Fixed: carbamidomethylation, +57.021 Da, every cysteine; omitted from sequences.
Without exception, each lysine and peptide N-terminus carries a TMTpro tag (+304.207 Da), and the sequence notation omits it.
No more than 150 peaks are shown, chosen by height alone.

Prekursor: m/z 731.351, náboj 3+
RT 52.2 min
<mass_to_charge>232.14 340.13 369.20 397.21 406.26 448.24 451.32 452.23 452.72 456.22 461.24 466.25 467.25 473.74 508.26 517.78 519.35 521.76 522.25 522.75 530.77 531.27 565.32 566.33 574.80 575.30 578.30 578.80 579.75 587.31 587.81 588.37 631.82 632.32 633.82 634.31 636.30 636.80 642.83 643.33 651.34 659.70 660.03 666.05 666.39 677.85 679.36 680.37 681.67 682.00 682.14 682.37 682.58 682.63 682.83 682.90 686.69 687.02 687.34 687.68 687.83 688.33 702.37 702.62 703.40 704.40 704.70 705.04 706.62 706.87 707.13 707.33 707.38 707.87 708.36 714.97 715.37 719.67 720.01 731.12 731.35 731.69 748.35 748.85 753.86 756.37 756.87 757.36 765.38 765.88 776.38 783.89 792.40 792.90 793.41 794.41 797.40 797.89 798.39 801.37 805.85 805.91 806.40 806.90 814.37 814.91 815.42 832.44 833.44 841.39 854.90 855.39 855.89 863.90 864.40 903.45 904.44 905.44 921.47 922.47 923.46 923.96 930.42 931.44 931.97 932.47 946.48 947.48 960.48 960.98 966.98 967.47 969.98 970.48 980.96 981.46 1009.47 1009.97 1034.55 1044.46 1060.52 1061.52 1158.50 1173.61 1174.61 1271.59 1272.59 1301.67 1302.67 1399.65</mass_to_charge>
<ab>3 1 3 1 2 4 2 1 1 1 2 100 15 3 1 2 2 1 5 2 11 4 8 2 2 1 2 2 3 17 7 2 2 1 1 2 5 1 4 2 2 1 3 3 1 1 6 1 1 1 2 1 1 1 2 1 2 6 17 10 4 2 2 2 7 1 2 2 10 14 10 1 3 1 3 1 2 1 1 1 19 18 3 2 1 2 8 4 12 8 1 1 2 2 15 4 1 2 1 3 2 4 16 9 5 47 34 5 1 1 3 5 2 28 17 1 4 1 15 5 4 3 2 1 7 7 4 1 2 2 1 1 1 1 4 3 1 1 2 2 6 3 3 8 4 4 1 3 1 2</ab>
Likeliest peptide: TLS(ph)DENNLQNNVPHGR (very high, 98%)
Share of listed intensity explained: 47%
Backbone bonds with an ion: 15 of 15
From protein: EELM2 domain-containing protein, putative (PF3D7_0519800, Q8I3R2)
Species: Plasmodium falciparum
Ions assigned: {"232.14": "y2+", "369.20": "y3+", "397.21": "y7++", "406.26": "b1+", "448.24": "y4-H2O+", "452.72": "y8-NH3++", "456.22": "internal-QNNV", "461.24": "y8++", "466.25": "y4+", "467.25": "y4+ isotope", "517.78": "y9++", "519.35": "b2+", "565.32": "y5+", "566.33": "y5+ isotope", "574.80": "y10++", "575.30": "y10++ isotope", "588.37": "b3-H3PO4+", "631.82": "y11++", "632.32": "y11++ isotope", "679.36": "y6+", "680.37": "y6+ isotope", "687.34": "y12-H2O++", "687.83": "y12-NH3++", "688.33": "y12-NH3++ isotope", "703.40": "b4-H3PO4+", "704.40": "b4-H3PO4+ isotope", "731.35": "p+++", "731.69": "p+++ isotope", "753.86": "y13++", "776.38": "y7-NH3+", "793.41": "y7+", "794.41": "y7+ isotope", "801.37": "b4+", "832.44": "b5-H3PO4+", "833.44": "b5-H3PO4+ isotope", "904.44": "y8-NH3+", "905.44": "y8-NH3+ isotope", "921.47": "y8+", "922.47": "y8+ isotope", "930.42": "b5+", "931.97": "b14-H3PO4++", "932.47": "b14-H3PO4++ isotope", "946.48": "b6-H3PO4+", "947.48": "b6-H3PO4+ isotope", "960.48": "b15-H3PO4++", "960.98": "b15-H3PO4++ isotope", "980.96": "b14++", "981.46": "b14++ isotope", "1009.47": "b15++", "1009.97": "b15++ isotope", "1034.55": "y9+", "1044.46": "b6+", "1060.52": "b7-H3PO4+", "1061.52": "b7-H3PO4+ isotope", "1158.50": "b7+", "1173.61": "b8-H3PO4+", "1174.61": "b8-H3PO4+ isotope", "1271.59": "b8+", "1272.59": "b8+ isotope", "1301.67": "b9-H3PO4+", "1302.67": "b9-H3PO4+ isotope", "1399.65": "b9+"}

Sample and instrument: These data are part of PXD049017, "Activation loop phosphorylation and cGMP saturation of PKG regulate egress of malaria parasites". Organism: Plasmodium falciparum 3D7. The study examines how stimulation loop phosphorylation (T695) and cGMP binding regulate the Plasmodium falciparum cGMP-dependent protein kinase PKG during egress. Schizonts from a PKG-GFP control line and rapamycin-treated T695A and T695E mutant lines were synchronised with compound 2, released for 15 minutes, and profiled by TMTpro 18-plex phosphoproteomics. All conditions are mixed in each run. Digestion protease: trypsin. Instrument: Orbitrap Eclipse (fragmentation by CID).